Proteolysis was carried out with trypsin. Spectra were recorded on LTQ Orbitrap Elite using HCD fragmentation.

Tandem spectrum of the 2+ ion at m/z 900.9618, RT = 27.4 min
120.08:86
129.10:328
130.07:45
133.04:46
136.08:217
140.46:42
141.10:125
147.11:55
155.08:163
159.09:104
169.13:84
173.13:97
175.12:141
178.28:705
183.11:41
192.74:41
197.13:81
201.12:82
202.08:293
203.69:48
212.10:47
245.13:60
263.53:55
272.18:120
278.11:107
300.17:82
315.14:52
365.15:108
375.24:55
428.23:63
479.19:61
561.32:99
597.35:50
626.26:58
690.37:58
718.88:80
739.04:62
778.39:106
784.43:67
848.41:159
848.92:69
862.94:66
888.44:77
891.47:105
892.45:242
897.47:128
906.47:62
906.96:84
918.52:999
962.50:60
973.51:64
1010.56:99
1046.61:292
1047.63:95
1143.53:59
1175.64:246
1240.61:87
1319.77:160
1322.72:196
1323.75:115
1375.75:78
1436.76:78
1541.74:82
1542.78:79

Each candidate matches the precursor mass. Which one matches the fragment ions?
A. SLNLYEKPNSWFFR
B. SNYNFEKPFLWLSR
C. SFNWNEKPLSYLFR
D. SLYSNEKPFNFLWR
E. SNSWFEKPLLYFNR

Answer: B
The number of matched b and y ions is 2 for A, 14 for B, 1 for C, 2 for D and 2 for E.

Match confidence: 99%
Peak annotations: imm F 120.08, imm Y 136.08, imm W 159.09, int(LS-CO) 173.13, y(1) 175.12, int(LS-H2O) 183.11, int(LS) 201.12, b(2) 202.08, y(2)-NH3 245.13, int(NY) 278.11, b(3) 365.15, y(3) 375.24, b(4) 479.19, y(4) 561.32, b(5) 626.26, y(11)^2+ 718.88, y(13)-NH3^2+ 848.92, parent-NH3^2+ 892.45, y(7) 918.52, y(8) 1046.61, y(9) 1175.64, b(10) 1240.61, y(10) 1322.72, y(11) 1436.76
Probable co-eluting peptide: IWQYVYSKDQLQTFSEEHPVLLTEAPLNPR, 4+, precursor 901.21. Ions: b(2) 300.17, b(3) 428.23, y(8) 897.47, y(9) 1010.56, y(12) 1319.77